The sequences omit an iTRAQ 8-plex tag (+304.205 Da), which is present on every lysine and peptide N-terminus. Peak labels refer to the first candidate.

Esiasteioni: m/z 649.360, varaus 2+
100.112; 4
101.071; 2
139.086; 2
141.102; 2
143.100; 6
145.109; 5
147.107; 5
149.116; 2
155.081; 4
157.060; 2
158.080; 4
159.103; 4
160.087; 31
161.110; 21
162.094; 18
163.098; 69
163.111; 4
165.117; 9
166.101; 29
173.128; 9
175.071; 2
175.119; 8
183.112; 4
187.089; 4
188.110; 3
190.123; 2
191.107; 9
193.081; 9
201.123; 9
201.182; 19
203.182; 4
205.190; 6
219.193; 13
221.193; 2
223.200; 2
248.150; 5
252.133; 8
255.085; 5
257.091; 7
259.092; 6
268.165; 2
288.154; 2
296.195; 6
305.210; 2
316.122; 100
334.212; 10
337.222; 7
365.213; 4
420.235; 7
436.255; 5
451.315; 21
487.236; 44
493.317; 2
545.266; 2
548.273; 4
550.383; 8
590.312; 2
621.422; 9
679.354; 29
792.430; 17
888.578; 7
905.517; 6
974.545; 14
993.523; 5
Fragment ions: 193.08: y2, 420.24: b1, 679.35: b4, 792.43: b5, 905.52: b6, 175.07: y2-H2O, 288.15: y3-H2O, 590.31: b3-H2O, 974.55: b7-H2O, 305.21: whole tag
Peptide: DTSAILSISS
Confidence in the match: fairly confident, 90%
Modifications: only the fixed ones
Elemental formula: C48[13C]7H96N13[15N]O21
Calculated monoisotopic mass: 1296.7080 Da
Intensity explained: 13%
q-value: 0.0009
From protein: G protein-coupled receptor 37 like 1 (A0A3Q1H3M8)
Position in protein: 417-426
Precursor neutral mass: 1296.705 Da

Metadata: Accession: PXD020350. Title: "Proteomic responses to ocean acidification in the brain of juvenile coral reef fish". Source organism: Acanthochromis polyacanthus. Digestion: trypsin. The peptides were measured on Q Exactive HF.